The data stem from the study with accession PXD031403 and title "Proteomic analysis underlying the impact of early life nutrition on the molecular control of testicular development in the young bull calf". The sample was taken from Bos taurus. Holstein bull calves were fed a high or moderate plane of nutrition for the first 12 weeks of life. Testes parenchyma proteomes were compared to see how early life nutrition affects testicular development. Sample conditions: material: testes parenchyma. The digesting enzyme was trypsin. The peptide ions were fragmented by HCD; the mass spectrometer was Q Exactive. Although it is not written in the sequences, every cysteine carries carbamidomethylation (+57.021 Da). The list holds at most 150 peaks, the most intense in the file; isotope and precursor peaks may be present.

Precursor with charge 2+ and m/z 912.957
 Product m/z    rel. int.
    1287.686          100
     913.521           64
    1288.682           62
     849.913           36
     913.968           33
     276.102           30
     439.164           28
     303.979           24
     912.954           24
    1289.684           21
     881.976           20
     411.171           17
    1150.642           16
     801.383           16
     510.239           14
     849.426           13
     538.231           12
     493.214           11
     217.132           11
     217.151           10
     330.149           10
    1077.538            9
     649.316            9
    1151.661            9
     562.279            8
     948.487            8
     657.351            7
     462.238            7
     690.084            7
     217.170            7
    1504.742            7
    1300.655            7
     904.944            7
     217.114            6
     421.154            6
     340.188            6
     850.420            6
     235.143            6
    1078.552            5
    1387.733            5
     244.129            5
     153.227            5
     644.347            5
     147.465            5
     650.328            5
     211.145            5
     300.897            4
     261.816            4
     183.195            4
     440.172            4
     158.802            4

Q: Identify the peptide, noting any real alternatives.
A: SGMYVPIEVTVSTQEGK
Confidence: 99%

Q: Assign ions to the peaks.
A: 211.145 -> internal-PI; 276.102 -> b3; 340.188 -> internal-PIE; 411.171 -> a4; 421.154 -> b4-H2O; 439.164 -> b4; 440.172 -> b4 isotope; 510.239 -> a5; 538.231 -> b5; 562.279 -> y5; 644.347 -> y12++; 649.316 -> y6; 849.426 -> y8; 912.954 -> parent++; 948.487 -> y9; 1077.538 -> b10; 1287.686 -> y12; 1288.682 -> y12 isotope; 1289.684 -> y12 2nd isotope

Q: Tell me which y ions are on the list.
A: y5, y6, y8, y9 and y12.

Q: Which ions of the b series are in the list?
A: b3, b4, b5 and b10.

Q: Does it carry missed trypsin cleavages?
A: Count: 0.

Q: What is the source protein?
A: Gamma-glutamylcyclotransferase (GGCT, Q32LE4), residues 102 to 118.